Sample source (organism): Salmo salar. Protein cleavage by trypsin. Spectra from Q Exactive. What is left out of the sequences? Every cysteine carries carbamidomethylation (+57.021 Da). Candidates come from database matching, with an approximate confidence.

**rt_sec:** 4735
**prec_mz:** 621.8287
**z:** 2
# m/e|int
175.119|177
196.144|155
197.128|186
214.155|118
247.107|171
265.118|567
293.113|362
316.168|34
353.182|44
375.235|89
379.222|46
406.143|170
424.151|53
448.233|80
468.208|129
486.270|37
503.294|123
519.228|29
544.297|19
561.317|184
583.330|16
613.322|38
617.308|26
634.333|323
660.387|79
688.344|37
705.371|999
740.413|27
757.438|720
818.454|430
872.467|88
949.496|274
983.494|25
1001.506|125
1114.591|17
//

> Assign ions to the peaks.
y6 757.438, y4 561.317, y1 175.119, b4-H2O 468.208, y8 1001.506, a2 214.155, y7 872.467, y3 448.233, y5 660.387, y6(2+) 379.222, b3-H2O 353.182, VLCL internal 486.270, y6-NH3 740.413, y8-H2O 983.494, y9 1114.591, PVLCL internal 583.330

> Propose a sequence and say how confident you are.
QLEDPVLCLR - 99%

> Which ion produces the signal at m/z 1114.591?
You are looking at y9 at m/z 1114.591, which corresponds to the last 9 residues (LEDPVLCLR), charge 1+.

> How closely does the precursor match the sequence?
The error is -0.8 ppm, given a calculated m/z of 621.8292.

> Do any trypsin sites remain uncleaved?
No site was missed.

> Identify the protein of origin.
Alpha-2-macroglobulin isoform X1 (LOC106612536, A0ABM3FAW8), residues 649 to 658.